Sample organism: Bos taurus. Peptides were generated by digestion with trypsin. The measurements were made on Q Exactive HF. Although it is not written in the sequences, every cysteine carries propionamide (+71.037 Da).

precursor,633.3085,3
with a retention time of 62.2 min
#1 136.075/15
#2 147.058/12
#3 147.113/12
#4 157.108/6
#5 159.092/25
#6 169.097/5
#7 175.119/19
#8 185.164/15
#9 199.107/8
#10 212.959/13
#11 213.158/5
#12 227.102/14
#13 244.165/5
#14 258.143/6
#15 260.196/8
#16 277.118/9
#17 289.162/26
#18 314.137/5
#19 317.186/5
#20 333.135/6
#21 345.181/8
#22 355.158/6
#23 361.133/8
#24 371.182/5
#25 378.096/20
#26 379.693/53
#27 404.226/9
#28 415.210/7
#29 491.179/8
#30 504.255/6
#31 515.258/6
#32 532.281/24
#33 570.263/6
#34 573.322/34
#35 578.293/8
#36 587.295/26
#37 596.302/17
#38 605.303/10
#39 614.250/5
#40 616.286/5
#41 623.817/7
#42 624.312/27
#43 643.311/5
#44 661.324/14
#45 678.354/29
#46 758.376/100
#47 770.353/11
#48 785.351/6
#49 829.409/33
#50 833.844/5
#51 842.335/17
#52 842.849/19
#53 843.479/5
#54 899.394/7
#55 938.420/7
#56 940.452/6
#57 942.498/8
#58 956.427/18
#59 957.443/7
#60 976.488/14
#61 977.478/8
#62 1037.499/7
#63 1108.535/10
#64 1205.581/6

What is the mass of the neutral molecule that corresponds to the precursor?
The m/z less the proton mass (1.00728), all multiplied by 3, is 1896.904 Da.

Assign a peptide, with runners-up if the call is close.
VGEGPGVCWLAPEQTAGR
Conf.: high, 90%
Alternative assignments: none found

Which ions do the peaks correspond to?
758.376: y7
379.693: y7^2
829.409: y8
159.092: immonium W
532.281: y5
175.119: y1
956.427: b9
596.302: b7
661.324: y6
227.102: internal-PE
770.353: b8
404.226: y4
361.133: internal-CW
578.293: b7-H2O
199.107: internal-PE-CO
942.498: y9
938.420: b9-H2O
415.210: y8^2
157.108: y1-H2O
333.135: internal-CW-CO
355.158: internal-PEQ
258.143: a3
515.258: y5-NH3
643.311: y6-H2O
169.097: internal-AP
371.182: y7-NH3^2

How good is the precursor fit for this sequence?
The expected m/z is 633.3124, making the error -6.1 ppm.

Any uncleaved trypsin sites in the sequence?
No missed sites.

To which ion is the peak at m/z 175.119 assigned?
m/z 175.119 represents y1, namely the last residue (R), charge 1+.

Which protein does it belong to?
Aminopeptidase B (RNPEP, G3X743), residues 142 to 159; number of other genes with the same peptide: 1.